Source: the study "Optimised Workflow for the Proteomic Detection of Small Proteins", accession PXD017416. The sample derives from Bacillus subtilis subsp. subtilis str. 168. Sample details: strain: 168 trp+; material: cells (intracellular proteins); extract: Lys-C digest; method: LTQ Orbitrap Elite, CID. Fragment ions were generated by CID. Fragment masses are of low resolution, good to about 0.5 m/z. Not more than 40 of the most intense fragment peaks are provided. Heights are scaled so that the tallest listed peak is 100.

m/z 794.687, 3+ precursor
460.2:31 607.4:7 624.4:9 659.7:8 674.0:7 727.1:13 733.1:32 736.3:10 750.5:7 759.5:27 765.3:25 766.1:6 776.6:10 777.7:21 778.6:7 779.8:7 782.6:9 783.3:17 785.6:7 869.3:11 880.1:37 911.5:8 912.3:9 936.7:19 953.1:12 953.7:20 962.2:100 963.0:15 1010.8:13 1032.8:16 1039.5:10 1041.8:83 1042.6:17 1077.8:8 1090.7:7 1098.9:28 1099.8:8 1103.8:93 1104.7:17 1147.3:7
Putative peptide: GENPLIWHPDMDREMTPGESA
Probability: 0.90
PTMs: none; Species: Bacillus subtilis; Precursor neutral mass: 2381.039 Da; Order not shown by the fragments: G1-E2, P4-L5, W7-M15, G18-E19
Fragment assignments:
| m/z | ion |
|---|---|
| 962.2 | b(16) 2+ |
| 1103.8 | b(19) 2+ |
| 1041.8 | y(18) 2+ |
| 880.1 | y(15) 2+ |
| 733.1 | y(19) 3+ |
| 460.2 | y(5) |
| 1098.9 | y(19) 2+ |
| 765.3 | b(20) 3+ |
| 936.7 | y(16) 2+ |
| 1010.8 | b(17) 2+ |
| 953.1 | b(16)-H2O 2+ |
| 736.3 | b(19) 3+ |
| 624.4 | b(6) |
| 911.5 | b(15) 2+ |
| 1147.3 | b(20) 2+ |
| 607.4 | b(6)-NH3 |